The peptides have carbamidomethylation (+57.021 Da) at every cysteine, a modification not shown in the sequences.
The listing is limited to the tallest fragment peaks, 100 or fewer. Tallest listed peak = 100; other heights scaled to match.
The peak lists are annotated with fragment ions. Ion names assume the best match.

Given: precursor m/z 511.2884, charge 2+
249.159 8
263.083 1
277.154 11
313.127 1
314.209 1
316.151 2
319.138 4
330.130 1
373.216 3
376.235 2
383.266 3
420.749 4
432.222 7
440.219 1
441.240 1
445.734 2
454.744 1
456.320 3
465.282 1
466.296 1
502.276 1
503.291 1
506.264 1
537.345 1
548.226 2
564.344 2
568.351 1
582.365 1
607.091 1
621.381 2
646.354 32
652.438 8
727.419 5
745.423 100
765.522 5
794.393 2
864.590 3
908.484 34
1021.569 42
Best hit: unassigned
Measured neutral mass: 1020.562 Da

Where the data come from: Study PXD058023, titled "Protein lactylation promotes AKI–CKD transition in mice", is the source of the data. Origin (species): Mus musculus. Protease used: trypsin. Instrument: timsTOF Pro. The software merged each recognised isotope cluster into one peak at charge 1.